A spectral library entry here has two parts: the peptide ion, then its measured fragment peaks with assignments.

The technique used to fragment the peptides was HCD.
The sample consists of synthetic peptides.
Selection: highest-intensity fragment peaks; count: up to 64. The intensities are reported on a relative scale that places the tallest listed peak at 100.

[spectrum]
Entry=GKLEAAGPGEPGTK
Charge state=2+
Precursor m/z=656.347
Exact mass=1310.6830
n | mass/charge | int [%] | Annotation
1 | 129.102 | 36 | y1-18
2 | 147.112 | 4 | y1
3 | 169.097 | 4 | b2-17
4 | 186.123 | 43 | b2
5 | 197.164 | 3 | 
6 | 215.138 | 2 | int(LE-28)
7 | 230.150 | 2 | y2-18
8 | 243.133 | 7 | int(LE)
9 | 248.160 | 4 | y2
10 | 256.129 | 4 | int(PGT)
11 | 270.181 | 4 | 
12 | 271.212 | 2 | a3
13 | 276.065 | 2 | 
14 | 281.196 | 26 | b3-18
15 | 282.180 | 3 | b3-17
16 | 284.124 | 3 | int(PGE)
17 | 297.155 | 5 | int(AAGP)
18 | 299.207 | 21 | b3
19 | 305.180 | 4 | y3
20 | 314.171 | 7 | int(LEA)
21 | 315.167 | 3 | 
22 | 341.142 | 3 | int(GPGE)
23 | 382.244 | 2 | 
24 | 384.224 | 8 | y4-18
25 | 385.210 | 4 | y4-17
26 | 399.223 | 4 | 
27 | 400.260 | 3 | 
28 | 402.234 | 100 | y4
29 | 410.240 | 3 | b4-18
30 | 428.250 | 12 | b4
31 | 470.260 | 3 | 
32 | 471.291 | 3 | a5
33 | 481.276 | 4 | b5-18
34 | 499.286 | 10 | b5
35 | 513.272 | 2 | 
36 | 531.276 | 3 | y5
37 | 541.299 | 2 | 
38 | 542.328 | 3 | a6
39 | 552.315 | 4 | b6-18
40 | 570.324 | 13 | b6
41 | 588.302 | 3 | y6
42 | 612.259 | 3 | 
43 | 627.347 | 7 | b7
44 | 627.834 | 4 | y13^2+
45 | 628.340 | 5 | y13^2+ M+1
46 | 647.340 | 6 | p-18^2+
47 | 667.331 | 2 | 
48 | 685.349 | 29 | y7
49 | 707.336 | 2 | 
50 | 724.360 | 4 | y8-18
51 | 725.345 | 4 | y8-17
52 | 742.371 | 55 | y8
53 | 795.399 | 3 | y9-18
54 | 813.408 | 42 | y9
55 | 821.367 | 2 | 
56 | 866.441 | 3 | y10-18
57 | 884.446 | 42 | y10
58 | 892.442 | 4 | b10-18
59 | 910.461 | 17 | b10
60 | 949.425 | 3 | 
61 | 995.479 | 6 | y11-18
62 | 1013.487 | 39 | y11
63 | 1036.453 | 6 | 
64 | 1126.572 | 27 | y12
Match confidence: 0.99

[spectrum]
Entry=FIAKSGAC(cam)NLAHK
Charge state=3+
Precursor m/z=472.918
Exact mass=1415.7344
n | mass/charge | int [%] | Annotation
1 | 110.071 | 24 | H immonium
2 | 116.016 | 2 | 
3 | 120.081 | 100 | F immonium
4 | 129.102 | 85 | y1-18
5 | 130.086 | 8 | y1-17
6 | 133.043 | 7 | C(cam) immonium
7 | 136.075 | 10 | 
8 | 147.113 | 9 | y1
9 | 155.118 | 3 | 
10 | 156.076 | 5 | 
11 | 157.133 | 3 | 
12 | 159.091 | 4 | 
13 | 166.061 | 2 | 
14 | 175.119 | 9 | 
15 | 178.086 | 2 | 
16 | 183.112 | 3 | 
17 | 185.091 | 3 | 
18 | 185.164 | 6 | 
19 | 200.139 | 16 | int(AK)
20 | 209.103 | 10 | int(AH)
21 | 216.097 | 2 | int(SGA)
22 | 223.107 | 10 | 
23 | 226.118 | 2 | 
24 | 228.134 | 2 | int(NL)
25 | 233.125 | 2 | 
26 | 233.164 | 51 | a2
27 | 261.159 | 6 | b2
28 | 266.159 | 12 | y2-18
29 | 275.081 | 3 | int(C(cam)N)
30 | 284.171 | 18 | y2
31 | 287.171 | 3 | int(AKS)
32 | 322.188 | 3 | int(LAH)
33 | 344.194 | 2 | int(AKSG)
34 | 355.209 | 11 | y3
35 | 409.217 | 4 | 
36 | 432.255 | 3 | 
37 | 468.292 | 5 | y4
38 | 479.230 | 3 | y9^2+
39 | 543.278 | 7 | y10^2+
40 | 559.270 | 3 | 
41 | 565.309 | 3 | y5-17
42 | 575.260 | 3 | 
43 | 578.797 | 7 | y11^2+
44 | 582.335 | 6 | y5
45 | 621.321 | 2 | 
46 | 646.317 | 2 | 
47 | 657.266 | 3 | 
48 | 663.353 | 4 | 
49 | 674.291 | 3 | 
50 | 688.404 | 4 | 
51 | 724.338 | 2 | 
52 | 725.341 | 3 | y6-17
53 | 732.361 | 11 | 
54 | 742.357 | 6 | y6
55 | 783.358 | 2 | 
56 | 802.386 | 4 | 
57 | 811.358 | 5 | 
58 | 813.399 | 3 | y7
59 | 829.363 | 3 | 
60 | 870.421 | 8 | y8
61 | 873.418 | 3 | 
62 | 939.448 | 6 | y9-18
63 | 940.438 | 7 | y9-17
64 | 957.455 | 30 | y9
Match confidence: 0.99